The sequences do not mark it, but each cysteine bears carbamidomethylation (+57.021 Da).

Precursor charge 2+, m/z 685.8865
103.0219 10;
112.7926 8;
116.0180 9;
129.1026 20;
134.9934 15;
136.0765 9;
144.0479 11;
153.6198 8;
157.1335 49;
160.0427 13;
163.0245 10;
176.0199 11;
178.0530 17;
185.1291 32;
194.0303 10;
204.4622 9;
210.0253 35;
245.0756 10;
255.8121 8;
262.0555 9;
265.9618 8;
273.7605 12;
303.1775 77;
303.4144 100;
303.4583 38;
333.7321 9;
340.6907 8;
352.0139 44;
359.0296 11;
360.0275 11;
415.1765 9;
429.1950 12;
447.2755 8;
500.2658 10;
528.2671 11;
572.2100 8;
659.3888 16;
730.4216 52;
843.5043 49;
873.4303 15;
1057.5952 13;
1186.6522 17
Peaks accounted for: [(157.1335, "a2"), (185.1291, "b2"), (303.1775, "y2"), (429.1950, "b4"), (528.2671, "b5"), (659.3888, "y5"), (730.4216, "y6"), (843.5043, "y7"), (1057.5952, "y9"), (1186.6522, "y10")]
Sequence: ALEDVLALKDQR
Estimated probability: 0.99
Molecular formula: C59H103N17O20; Theoretical neutral mass: 1369.7565 Da; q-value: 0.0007; Protein: PSP proline-rich domain-containing protein (Dvir\GJ10895, B4LT17); Protein's organism: Drosophila virilis; Residues whose order the peaks leave open: A1-L2, L8-D10, Q11-R12

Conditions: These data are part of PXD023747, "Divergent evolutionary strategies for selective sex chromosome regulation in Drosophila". The analysed material came from Drosophila virilis. FLAG pull-down; on-bead trypsin digestion, reduction, alkylation, desalting; Ultimate 3000 nanoLC, 15 cm ReproSil C18-AQ column, 50-min acetonitrile gradient; Q Exactive HF, data-dependent top-10 acquisition, label-free. Conditions of this sample: treatment: FLAG pull-down of MSL2vir-FLAG; extract: anti-FLAG affinity purification, on-bead tryptic digest. Proteolysis was carried out with trypsin. The fragmentation method was HCD, and the measurements were made on Q Exactive HF.